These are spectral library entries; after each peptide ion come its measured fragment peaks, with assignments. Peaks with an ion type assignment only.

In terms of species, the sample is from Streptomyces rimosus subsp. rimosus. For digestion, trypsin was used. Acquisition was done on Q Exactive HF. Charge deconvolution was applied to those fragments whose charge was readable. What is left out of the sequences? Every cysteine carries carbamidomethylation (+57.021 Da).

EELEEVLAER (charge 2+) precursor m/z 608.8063
84.045 12 = immonium E-H2O
86.097 100 = immonium L/I
102.056 18 = a1
157.134 9 = internal LA-CO
158.093 3 = y1-NH3
175.120 26 = y1
185.129 11 = internal LA
215.140 10 = internal EL-CO
229.117 4 = internal EV
231.098 21 = a2
241.083 16 = b2-H2O
243.134 17 = internal EL
259.093 40 = b2
304.163 6 = y2
354.167 16 = b3-H2O
372.178 11 = b3
375.200 24 = y3
471.253 4 = y4-NH3
483.210 4 = b4-H2O
488.285 35 = y4
587.353 33 = y5
698.384 6 = y6-H2O
716.395 49 = y6
827.426 11 = y7-H2O
845.439 45 = y7
958.522 33 = y8
Probability: 99%

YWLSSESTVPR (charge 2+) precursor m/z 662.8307
112.088 3 = immonium R-NH3
136.076 51 = immonium Y
159.092 17 = immonium W
173.129 11 = internal LS-CO
175.119 21 = y1
201.124 6 = internal LS
255.147 10 = y2-NH3
272.174 26 = y2
322.156 70 = a2
350.151 66 = b2
371.240 4 = y3
472.289 4 = y4
559.321 18 = y5
688.365 9 = y6
775.395 26 = y7
844.413 5 = y8-H2O
862.428 100 = y8
Probability: 99%

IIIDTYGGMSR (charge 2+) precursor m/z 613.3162
86.097 100 = immonium L/I
112.087 2 = immonium R-NH3
136.076 3 = immonium Y
175.119 10 = y1
199.181 79 = a2
201.124 4 = internal ID-CO
227.176 38 = b2
229.119 6 = internal ID
245.125 2 = y2-NH3
312.156 2 = internal IDT-H2O
330.166 4 = internal IDT
342.203 2 = internal IID
450.215 3 = y4
490.210 2 = y5-NH3
507.236 18 = y5
670.298 17 = y6
753.336 2 = y7-H2O
771.343 35 = y7
868.360 8 = y8-H2O
886.373 48 = y8
981.439 5 = y9-H2O
999.458 87 = y9
1112.540 7 = y10
Probability: 99%

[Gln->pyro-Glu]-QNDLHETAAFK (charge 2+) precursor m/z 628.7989
101.072 7 = immonium Q
101.107 4 = immonium K
102.055 4 = immonium E
110.072 77 = immonium H
120.081 98 = immonium F
129.103 77 = y1-H2O
130.087 57 = y1-NH3
147.113 95 = y1
223.155 4 = internal LH-CO
226.082 11 = b2
251.151 6 = internal LH
267.109 9 = internal HE
276.171 12 = y2-H2O
294.182 56 = y2
341.110 28 = b3
365.219 17 = y3
436.256 11 = y4
439.192 5 = internal HETA
516.264 5 = y9++
537.305 26 = y5
563.259 29 = a5
591.253 50 = b5
648.334 7 = y6-H2O
666.347 40 = y6
692.300 7 = a6
720.295 48 = b6
803.408 57 = y7
821.342 37 = b7
874.370 37 = b8-H2O
892.380 62 = b8
916.491 13 = y8
945.406 5 = b9-H2O
963.419 76 = b9
1110.479 9 = b10
1256.595 100 = precursor
Probability: 99%